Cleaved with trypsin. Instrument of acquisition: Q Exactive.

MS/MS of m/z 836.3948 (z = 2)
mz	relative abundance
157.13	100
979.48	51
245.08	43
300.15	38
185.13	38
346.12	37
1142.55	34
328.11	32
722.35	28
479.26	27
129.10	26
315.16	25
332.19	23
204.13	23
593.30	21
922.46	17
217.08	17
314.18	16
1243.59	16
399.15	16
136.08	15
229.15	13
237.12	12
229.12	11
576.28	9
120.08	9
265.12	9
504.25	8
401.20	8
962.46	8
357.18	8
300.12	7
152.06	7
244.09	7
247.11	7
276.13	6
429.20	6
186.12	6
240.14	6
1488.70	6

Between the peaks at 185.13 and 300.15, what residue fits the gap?
The gap amounts to 115.02; the matching residue is aspartate (D) at residue mass 115.03.

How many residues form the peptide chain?
Residue count: 15.

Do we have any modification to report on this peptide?
Modifications to report: none.

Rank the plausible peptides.
- AIDETYGSLENFQGK (99%)

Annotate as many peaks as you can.
157.13 a2 | 979.48 y9 | 245.08 int DE | 300.15 b3 | 185.13 b2 | 346.12 int DET | 1142.55 y10 | 328.11 int DET-H2O | 722.35 y6 | 479.26 y4 | 129.10 y1-H2O | 315.16 y3-NH3 | 332.19 y3 | 204.13 y2 | 593.30 y5 | 922.46 y8 | 217.08 int DE-CO | 314.18 y3-H2O | 1243.59 y11 | 136.08 imm Y | 237.12 int TY-CO | 229.12 int ID | 576.28 y5-NH3 | 120.08 imm F | 265.12 int TY | 504.25 int LENF | 401.20 a4 | 962.46 y9-NH3 | 357.18 int LEN | 244.09 int EN | 247.11 int TY-H2O | 276.13 int FQ | 429.20 b4 | 186.12 y2-H2O

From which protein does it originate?
Superoxide dismutase (AFUA_4G11580, Q4WQ50, Aspergillus fumigatus), residues 132 to 146.

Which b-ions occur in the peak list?
b2, b3 and b4.

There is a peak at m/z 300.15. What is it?
The ion b3 gives the peak at m/z 300.15; it corresponds to the first 3 residues (AID), charge 1+.